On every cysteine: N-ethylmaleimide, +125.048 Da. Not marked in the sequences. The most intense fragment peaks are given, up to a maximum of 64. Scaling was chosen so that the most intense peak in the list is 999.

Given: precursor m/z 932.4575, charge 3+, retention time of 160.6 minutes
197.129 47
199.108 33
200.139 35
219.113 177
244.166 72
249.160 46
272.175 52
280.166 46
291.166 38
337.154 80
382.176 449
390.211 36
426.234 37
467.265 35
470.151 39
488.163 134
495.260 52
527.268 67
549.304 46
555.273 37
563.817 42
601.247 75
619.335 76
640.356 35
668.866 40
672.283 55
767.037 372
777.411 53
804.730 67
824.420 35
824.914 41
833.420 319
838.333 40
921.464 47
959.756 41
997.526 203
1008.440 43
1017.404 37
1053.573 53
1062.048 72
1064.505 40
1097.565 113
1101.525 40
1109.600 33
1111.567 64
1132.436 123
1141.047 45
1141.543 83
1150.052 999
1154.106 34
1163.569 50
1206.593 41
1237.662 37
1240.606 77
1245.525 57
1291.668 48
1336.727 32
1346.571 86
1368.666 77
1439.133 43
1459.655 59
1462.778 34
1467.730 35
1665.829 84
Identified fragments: 244.166 = y2 +PK, 1017.404 = y9, 1132.436 = y10 +D, 1245.525 = y11 +I, 1346.571 = y12 +T, 1459.655 = y13 +I, 1109.600 = b10, 1237.662 = b11 +Q, 619.335 = b11²⁺, 1336.727 = b12 +V, 668.866 = b12²⁺, 272.175 = a2
Ranking:
1) WIAKPVLGDEQVITIDQDNDDGEPK - 0.90
Theoretical neutral mass: 2794.3661 Da
Backbone bonds with an ion: 8 of 24
Protein match: Nuclear pore complex protein Nup160 homolog (Nup160, Q9VKJ3)
Position in protein: 1110-1134
Taxon: Drosophila melanogaster
Precursor neutral mass: 2794.351 Da
Order not fixed by the main ion series: W1-E10, Q17-E23, P24-K25

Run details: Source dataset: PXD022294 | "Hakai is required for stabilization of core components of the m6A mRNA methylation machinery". Sample: Drosophila melanogaster. Experimental condition: strain: S2R+; material: cells; genotype: control knockdown (lacZ dsRNA). The protein sample was treated with trypsin for digestion. Acquisition details: instrument Q Exactive Plus, fragmentation HCD.